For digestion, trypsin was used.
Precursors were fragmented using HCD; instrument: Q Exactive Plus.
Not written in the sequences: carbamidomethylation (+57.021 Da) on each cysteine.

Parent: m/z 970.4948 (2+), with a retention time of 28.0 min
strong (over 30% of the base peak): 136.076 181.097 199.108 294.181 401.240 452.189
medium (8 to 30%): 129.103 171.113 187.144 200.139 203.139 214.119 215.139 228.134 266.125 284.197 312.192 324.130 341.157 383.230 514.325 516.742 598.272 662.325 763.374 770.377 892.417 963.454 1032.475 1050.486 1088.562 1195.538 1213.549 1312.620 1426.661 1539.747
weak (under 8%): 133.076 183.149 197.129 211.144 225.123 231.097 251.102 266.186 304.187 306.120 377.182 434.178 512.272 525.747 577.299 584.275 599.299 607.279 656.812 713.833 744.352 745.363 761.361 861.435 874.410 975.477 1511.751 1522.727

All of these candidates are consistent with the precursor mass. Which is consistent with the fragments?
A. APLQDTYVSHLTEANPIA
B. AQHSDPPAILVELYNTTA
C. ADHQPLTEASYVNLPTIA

Choose C, ADHQPLTEASYVNLPTIA. The b and y ion matches total 2 for A, 0 for B and 20 for C.

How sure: very high, 99%
Fragment ions: 136.076: immonium Y, 171.113: PT-CO internal, 181.097: PT-H2O internal, 183.149: PL-CO internal, 187.144: LT-CO internal, 197.129: LT-H2O internal, 199.108: PT internal, 200.139: NL-CO internal, 203.139: y2, 211.144: PL internal, 214.119: VN internal, 215.139: LT internal, 228.134: NL internal, 231.097: TE internal, 251.102: SY internal, 266.125: HQ internal, 294.181: PLT-H2O internal, 304.187: y3, 306.120: b3-H2O, 312.192: PLT internal, 324.130: b3, 377.182: YVN internal, 383.230: y4-H2O, 401.240: y4, 434.178: b4-H2O, 452.189: b4, 512.272: PLTEA internal, 514.325: y5, 516.742: b10-H2O^2, 525.747: b10^2, 598.272: b11-H2O^2, 607.279: b11^2, 656.812: b12^2, 662.325: b6, 713.833: b13^2, 745.363: b7-H2O, 763.374: b7, 770.377: b14^2, 874.410: b8-H2O, 892.417: b8, 963.454: b9, 1032.475: b10-H2O, 1050.486: b10, 1195.538: b11-H2O, 1213.549: b11, 1312.620: b12, 1426.661: b13, 1511.751: a14, 1522.727: b14-NH3, 1539.747: b14